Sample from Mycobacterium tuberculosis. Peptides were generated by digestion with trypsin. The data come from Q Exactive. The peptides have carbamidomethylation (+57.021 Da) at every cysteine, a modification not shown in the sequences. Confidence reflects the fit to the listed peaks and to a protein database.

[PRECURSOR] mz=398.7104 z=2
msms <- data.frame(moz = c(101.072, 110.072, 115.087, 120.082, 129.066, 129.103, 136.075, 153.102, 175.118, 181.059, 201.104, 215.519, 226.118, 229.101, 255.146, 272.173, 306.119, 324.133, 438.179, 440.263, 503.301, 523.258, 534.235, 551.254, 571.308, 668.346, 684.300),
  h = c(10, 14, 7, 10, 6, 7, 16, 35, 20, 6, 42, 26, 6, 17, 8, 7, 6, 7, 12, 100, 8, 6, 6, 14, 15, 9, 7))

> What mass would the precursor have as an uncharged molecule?
795.406 Da; that is (m/z − 1.00728) times 2.

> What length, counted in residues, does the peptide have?
Length: 8 residues.

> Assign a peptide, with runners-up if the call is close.
GAPMPAPR
Chance of being right: 0.99

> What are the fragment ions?
a2	101.072
b2	129.066
y1	175.118
int PM-CO	201.104
b3	226.118
int PM	229.101
y2-NH3	255.146
y2	272.173
y4	440.263
y5	571.308
y6	668.346

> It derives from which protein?
Fatty acid oxidation complex subunit alpha (fadJ, A0A045IX35), residues 255 to 262.